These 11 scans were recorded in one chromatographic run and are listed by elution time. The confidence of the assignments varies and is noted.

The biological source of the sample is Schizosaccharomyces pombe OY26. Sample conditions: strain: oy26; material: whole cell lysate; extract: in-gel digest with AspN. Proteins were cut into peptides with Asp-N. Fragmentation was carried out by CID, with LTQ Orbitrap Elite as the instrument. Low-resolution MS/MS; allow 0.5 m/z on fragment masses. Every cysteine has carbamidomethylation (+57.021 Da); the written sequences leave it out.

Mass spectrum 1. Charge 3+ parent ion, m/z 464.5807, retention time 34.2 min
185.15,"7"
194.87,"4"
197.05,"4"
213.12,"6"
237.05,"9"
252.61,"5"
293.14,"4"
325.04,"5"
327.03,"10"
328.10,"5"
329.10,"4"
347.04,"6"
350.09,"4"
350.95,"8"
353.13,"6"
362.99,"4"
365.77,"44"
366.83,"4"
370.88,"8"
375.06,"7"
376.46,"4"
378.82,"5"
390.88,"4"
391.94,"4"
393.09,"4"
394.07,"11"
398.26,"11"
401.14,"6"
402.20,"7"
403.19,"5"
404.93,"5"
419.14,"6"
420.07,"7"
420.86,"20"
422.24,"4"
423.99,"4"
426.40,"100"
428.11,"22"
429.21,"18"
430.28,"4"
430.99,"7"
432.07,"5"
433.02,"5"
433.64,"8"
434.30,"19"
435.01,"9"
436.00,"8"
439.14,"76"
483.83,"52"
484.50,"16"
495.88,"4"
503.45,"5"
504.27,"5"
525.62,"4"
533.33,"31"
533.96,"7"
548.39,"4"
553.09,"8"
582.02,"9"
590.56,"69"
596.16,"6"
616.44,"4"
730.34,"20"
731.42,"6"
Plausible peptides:
1) DPNVVHPETKAKG (0.99)
PTMs: none; Elemental formula: C60H98N18O20; Mass error: -0.1 ppm; Matched intensity: 47%; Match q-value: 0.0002; From protein: Inorganic pyrophosphatase (ppa1, P19117); Taxon: Schizosaccharomyces pombe
Ions assigned: y12³⁺ at 426.40, y11²⁺ at 590.56, y9²⁺ at 483.83, y7²⁺ at 365.77, y10²⁺ at 533.33, y7 at 730.34, y8²⁺ at 434.30, y11³⁺ at 394.07, b3 at 327.03, y7 13C at 731.42, b2 at 213.12, y5 at 504.27

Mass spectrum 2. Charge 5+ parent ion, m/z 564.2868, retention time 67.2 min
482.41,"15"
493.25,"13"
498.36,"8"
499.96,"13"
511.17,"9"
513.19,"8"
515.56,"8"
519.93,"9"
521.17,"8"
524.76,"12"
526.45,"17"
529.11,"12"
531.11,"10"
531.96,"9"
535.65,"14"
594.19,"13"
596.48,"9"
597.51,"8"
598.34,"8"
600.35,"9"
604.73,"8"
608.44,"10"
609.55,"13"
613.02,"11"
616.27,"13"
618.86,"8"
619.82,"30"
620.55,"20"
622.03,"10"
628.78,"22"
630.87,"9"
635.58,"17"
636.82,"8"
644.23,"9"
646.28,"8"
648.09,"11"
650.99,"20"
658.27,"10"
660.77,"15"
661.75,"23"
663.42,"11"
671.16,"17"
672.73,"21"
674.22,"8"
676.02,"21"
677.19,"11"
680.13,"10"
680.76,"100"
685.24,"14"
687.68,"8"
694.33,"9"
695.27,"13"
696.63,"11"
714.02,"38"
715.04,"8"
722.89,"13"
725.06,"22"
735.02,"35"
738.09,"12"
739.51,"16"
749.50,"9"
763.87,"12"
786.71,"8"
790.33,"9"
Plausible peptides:
1) DKIATSYGCKPVAGMLSHQQEREVI (0.90)
PTMs: only the fixed ones; Elemental formula: C120H197N35O39S2; Mass error: +1.0 ppm; Matched intensity: 24%; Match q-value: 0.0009; From protein: Curved DNA-binding protein (cdb4, Q09184); Taxon: Schizosaccharomyces pombe
Ions assigned: y18³⁺ at 680.76, y12²⁺ at 714.02, y19³⁺ at 735.02, y10²⁺ at 619.82, b6 at 616.27, y13²⁺ at 749.50

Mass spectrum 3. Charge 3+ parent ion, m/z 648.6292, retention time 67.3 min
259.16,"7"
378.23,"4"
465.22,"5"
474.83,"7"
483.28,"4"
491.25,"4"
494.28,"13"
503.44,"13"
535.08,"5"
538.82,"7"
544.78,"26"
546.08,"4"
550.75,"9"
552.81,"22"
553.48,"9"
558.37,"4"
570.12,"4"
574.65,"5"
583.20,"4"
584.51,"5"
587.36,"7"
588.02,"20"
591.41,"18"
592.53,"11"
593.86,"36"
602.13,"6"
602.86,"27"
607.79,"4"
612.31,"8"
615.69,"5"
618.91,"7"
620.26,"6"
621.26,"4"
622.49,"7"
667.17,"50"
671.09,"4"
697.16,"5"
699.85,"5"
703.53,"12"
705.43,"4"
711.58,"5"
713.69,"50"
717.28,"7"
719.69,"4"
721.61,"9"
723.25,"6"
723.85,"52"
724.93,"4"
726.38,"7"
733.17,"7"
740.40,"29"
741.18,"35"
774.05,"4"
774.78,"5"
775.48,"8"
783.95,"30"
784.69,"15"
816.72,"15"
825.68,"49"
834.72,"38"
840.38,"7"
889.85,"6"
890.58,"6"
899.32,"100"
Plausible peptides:
1) DAHRENPGAGVVEFSTEE (0.99)
PTMs: none; Elemental formula: C81H122N24O32; Mass error: +0.0 ppm; Matched intensity: 45%; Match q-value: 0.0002; From protein: Pre-mRNA-splicing factor srp2 (srp2, P78814); Taxon: Schizosaccharomyces pombe
Ions assigned: b17²⁺ at 899.32, b13²⁺ at 667.17, b16-H2O²⁺ at 825.68, b16²⁺ at 834.72, y6 at 741.18, b15²⁺ at 783.95, b14²⁺ at 740.40, b11²⁺ at 552.81, b10²⁺ at 503.44, b10-H2O²⁺ or b14³⁺ at 494.28, y5 at 612.31, y7 at 840.38, b9²⁺ at 474.83, y4 at 465.22, y3 at 378.23

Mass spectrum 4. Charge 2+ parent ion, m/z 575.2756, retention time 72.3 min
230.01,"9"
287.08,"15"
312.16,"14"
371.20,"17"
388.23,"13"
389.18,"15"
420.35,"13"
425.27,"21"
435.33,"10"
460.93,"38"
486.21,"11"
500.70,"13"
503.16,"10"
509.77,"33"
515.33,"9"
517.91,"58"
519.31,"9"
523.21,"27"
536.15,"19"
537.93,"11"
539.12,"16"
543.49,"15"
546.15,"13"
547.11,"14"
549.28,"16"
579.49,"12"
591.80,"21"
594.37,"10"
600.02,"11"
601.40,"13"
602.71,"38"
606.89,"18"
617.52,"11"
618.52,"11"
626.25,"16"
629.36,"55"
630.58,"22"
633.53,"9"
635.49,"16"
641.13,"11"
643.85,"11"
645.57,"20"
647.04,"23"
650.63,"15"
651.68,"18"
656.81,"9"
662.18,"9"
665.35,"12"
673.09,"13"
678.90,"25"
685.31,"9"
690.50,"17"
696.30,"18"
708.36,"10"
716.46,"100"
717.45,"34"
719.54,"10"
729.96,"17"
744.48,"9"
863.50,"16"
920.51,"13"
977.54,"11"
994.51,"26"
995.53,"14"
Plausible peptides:
1) DNGFSGFLRH (0.99)
PTMs: none; Elemental formula: C51H72N16O15; Mass error: +0.3 ppm; Matched intensity: 38%; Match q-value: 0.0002; From protein: ATP-dependent 6-phosphofructokinase (pfk1, O42938); Taxon: Schizosaccharomyces pombe
Ions assigned: y6 at 716.46, y9²⁺ at 517.91, y5 at 629.36, y8²⁺ at 460.93, y6 13C at 717.45, b9 at 994.51, y3 at 425.27, y7 at 863.50, b3 at 287.08, b9 13C at 995.53, y2 at 312.16, y8 at 920.51, b9-NH3 at 977.54, b7-NH3 at 708.36, b5-H2O at 503.16, b2 at 230.01

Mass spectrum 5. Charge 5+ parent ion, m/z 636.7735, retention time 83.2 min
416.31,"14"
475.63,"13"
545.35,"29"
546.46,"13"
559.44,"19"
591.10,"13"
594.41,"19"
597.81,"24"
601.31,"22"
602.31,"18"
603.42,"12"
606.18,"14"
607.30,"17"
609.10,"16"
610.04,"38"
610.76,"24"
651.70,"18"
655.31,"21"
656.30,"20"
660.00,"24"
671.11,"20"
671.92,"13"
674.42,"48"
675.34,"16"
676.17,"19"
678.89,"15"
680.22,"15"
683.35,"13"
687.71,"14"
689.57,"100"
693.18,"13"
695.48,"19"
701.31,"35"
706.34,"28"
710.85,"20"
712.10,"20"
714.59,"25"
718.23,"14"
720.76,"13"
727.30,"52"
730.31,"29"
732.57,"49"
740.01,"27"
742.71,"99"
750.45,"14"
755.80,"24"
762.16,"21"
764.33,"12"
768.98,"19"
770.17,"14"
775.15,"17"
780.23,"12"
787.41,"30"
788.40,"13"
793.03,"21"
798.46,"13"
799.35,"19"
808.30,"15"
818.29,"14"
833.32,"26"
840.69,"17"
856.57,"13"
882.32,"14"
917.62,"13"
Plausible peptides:
1) DVSKDAEIKKLKLQNQLLISQLEEIRK (0.99)
PTMs: none; Elemental formula: C140H247N39O44; Mass error: +0.7 ppm; Matched intensity: 21%; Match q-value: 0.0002; From protein: Ribosomal protein arginine N-methyltransferase rmt3 (rmt3, O13648); Taxon: Schizosaccharomyces pombe
Ions assigned: y17³⁺ or b18³⁺ at 689.57, y18³⁺ at 732.57, y5 at 674.42, y6 at 787.41, y4 or b5 at 545.35, y5 13C at 675.34, y3 at 416.31, y6 13C at 788.40

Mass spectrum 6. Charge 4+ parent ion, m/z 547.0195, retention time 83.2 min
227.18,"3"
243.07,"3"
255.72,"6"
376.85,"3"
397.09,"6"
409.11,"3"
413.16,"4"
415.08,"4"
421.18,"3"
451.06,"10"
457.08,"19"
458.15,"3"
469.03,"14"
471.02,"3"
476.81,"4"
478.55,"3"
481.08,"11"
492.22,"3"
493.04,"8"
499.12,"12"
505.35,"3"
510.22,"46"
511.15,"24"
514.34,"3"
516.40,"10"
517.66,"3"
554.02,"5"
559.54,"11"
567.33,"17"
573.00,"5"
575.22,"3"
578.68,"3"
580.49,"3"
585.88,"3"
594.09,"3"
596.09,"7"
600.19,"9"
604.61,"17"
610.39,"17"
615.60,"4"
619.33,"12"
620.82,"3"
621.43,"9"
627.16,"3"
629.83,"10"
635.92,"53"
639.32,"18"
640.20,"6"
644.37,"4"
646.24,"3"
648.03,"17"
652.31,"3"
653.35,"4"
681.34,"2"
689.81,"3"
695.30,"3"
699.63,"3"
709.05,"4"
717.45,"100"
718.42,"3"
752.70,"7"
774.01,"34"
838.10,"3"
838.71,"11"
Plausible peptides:
1) DQGGNKRPGAFAAYLEPWHA (0.99)
PTMs: none; Elemental formula: C99H141N29O28; Mass error: -0.5 ppm; Matched intensity: 47%; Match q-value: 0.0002; From protein: Ribonucleoside-diphosphate reductase large chain (cdc22, P36602); Taxon: Schizosaccharomyces pombe
Ions assigned: b14²⁺ at 717.45, b13²⁺ at 635.92, y4 at 510.22, b15²⁺ at 774.01, y5 at 639.32, b16³⁺ at 559.54, b16²⁺ at 838.71, b15³⁺ at 516.40, b6 at 600.19, y5 13C at 640.20, y3 at 413.16

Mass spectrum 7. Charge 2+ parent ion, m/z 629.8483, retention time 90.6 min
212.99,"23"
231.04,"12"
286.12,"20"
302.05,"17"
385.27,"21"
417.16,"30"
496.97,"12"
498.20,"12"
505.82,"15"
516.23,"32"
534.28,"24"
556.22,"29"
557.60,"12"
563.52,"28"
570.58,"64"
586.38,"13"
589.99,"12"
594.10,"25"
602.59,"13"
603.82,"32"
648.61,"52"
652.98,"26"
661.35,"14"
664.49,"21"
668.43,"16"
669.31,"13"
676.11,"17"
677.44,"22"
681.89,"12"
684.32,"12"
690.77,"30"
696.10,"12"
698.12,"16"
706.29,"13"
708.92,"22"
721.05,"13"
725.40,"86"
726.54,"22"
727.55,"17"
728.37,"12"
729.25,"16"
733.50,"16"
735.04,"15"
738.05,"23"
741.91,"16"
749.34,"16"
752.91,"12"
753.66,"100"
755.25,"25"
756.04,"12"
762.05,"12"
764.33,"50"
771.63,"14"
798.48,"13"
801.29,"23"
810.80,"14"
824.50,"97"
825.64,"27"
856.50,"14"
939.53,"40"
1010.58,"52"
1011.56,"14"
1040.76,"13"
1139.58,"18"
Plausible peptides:
1) DGLVKVIVDAET (0.99)
PTMs: none; Elemental formula: C55H95N13O20; Mass error: +0.3 ppm; Matched intensity: 37%; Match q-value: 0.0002; From protein: Dihydrolipoyl dehydrogenase, mitochondrial (dld1, O00087); Taxon: Schizosaccharomyces pombe
Ions assigned: b8 at 824.50, b7 at 725.40, b11²⁺ at 570.58, b10 at 1010.58, b9 at 939.53, y5-H2O at 516.23, y4-H2O at 417.16, b8 13C at 825.64, y5 at 534.28, b7 13C at 726.54, b4 at 385.27, b3 at 286.12, b11 at 1139.58, y8-H2O at 856.50, b10 13C at 1011.56, y2-H2O at 231.04

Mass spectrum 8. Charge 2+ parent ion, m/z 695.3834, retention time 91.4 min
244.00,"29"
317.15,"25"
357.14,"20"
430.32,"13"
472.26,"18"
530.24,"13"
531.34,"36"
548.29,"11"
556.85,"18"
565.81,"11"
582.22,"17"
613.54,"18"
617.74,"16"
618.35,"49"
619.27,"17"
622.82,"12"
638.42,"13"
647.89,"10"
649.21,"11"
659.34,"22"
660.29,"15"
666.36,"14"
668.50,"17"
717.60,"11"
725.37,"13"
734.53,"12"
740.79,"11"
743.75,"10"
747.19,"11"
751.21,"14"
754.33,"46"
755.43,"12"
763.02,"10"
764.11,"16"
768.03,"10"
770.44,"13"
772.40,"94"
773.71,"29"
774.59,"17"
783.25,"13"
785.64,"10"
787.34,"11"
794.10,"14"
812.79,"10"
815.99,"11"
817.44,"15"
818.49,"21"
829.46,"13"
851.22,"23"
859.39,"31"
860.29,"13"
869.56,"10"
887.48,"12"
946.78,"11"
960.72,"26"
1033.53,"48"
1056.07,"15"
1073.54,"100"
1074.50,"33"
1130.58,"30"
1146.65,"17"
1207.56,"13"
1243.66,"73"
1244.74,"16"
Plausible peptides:
1) DQISKSLSTLGLQ (0.99)
PTMs: none; Elemental formula: C59H104N16O22; Mass error: +0.8 ppm; Matched intensity: 55%; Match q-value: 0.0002; From protein: Probable arginine--tRNA ligase, cytoplasmic (mrs1, O74781); Taxon: Schizosaccharomyces pombe
Ions assigned: b10 at 1073.54, b7 at 772.40, b12 at 1243.66, y6 at 618.35, y10 at 1033.53, b7-H2O at 754.33, y5 at 531.34, b10 13C at 1074.50, b8 at 859.39, b11 at 1130.58, b2 at 244.00, y3 at 317.15, b6 at 659.34, y8 at 818.49, b3 at 357.14, y11 at 1146.65, y6 13C at 619.27, b12 13C at 1244.74, y4 at 430.32, b8 13C at 860.29, b7-H2O 13C at 755.43

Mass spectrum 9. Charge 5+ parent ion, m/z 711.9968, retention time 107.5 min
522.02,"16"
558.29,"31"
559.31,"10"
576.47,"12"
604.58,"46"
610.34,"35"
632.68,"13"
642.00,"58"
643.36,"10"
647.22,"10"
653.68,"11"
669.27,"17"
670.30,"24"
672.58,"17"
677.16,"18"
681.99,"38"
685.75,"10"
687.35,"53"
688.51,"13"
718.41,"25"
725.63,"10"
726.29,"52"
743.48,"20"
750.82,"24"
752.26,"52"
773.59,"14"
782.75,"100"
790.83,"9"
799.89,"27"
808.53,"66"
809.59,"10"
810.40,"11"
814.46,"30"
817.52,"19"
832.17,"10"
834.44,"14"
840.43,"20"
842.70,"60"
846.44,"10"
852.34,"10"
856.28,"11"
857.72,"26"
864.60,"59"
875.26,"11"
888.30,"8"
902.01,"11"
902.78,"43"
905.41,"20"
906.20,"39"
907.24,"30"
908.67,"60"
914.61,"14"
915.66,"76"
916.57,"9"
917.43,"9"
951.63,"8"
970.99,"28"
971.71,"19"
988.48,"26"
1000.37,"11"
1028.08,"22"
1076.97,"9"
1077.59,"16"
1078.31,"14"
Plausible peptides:
1) DSRPASLLKPGITNLYTLIVKPDQTFEVRING (0.90)
PTMs: none; Elemental formula: C160H263N43O48; Mass error: +0.4 ppm; Matched intensity: 29%; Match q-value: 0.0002; From protein: Calnexin homolog (cal1, P36581); Taxon: Schizosaccharomyces pombe
Ions assigned: b15²⁺ at 782.75, y16²⁺ at 915.66, y14²⁺ at 808.53, y6 at 687.35, b17³⁺ at 610.34, y5 at 558.29, b18²⁺ at 970.99, b8 at 840.43, b17²⁺ at 914.61, y7 at 834.44, y6 13C at 688.51, y5 13C at 559.31

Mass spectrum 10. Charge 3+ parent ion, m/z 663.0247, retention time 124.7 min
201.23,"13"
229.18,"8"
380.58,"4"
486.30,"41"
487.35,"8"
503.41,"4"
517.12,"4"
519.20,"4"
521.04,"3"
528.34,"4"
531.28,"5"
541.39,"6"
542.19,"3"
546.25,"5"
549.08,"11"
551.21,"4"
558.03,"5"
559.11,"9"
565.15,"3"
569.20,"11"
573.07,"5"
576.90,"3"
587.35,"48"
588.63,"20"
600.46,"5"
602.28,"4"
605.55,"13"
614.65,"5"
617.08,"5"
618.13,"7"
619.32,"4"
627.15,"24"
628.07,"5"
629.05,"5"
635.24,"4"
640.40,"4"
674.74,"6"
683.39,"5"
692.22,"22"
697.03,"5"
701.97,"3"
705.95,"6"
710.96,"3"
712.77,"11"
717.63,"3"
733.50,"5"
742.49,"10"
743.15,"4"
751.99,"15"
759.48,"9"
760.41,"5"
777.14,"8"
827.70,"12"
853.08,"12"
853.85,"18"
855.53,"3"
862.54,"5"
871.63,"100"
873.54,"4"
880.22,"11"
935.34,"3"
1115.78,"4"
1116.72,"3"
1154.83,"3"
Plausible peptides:
1) DISTETIILELTATPDRV (0.99)
PTMs: none; Elemental formula: C86H147N21O32; Mass error: +0.1 ppm; Matched intensity: 40%; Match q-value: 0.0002; From protein: Probable acetolactate synthase small subunit (SPBC14C8.04, O60086); Taxon: Schizosaccharomyces pombe
Ions assigned: y5 at 587.35, y4 at 486.30, b13-H2O²⁺ at 692.22, y11-H2O²⁺ at 605.55, a2 at 201.23, y15-H2O²⁺ at 827.70, y5-H2O at 569.20, y16²⁺ at 880.22, y13-H2O²⁺ or y13-NH3²⁺ at 712.77, y7 at 759.48, y14-H2O²⁺ at 777.14, b2 at 229.18, y4 13C at 487.35, y10²⁺ at 558.03, b5 at 546.25, y6-H2O at 640.40, b5-H2O at 528.34, b10 at 1115.78, b8 at 873.54, b10 13C at 1116.72

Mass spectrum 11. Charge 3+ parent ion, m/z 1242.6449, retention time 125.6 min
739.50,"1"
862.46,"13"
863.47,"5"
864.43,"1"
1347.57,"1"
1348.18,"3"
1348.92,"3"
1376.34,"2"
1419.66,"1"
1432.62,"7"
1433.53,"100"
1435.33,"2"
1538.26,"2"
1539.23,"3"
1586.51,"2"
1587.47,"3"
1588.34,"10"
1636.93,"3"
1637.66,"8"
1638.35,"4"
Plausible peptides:
1) DDILVSGFNFGTGSSREQAATAILSRGIPLVVGGSFS (0.60)
2) another sequence or form (0.40)
Ions assigned: y9 at 862.46, b28²⁺ at 1432.62, y9 13C at 863.47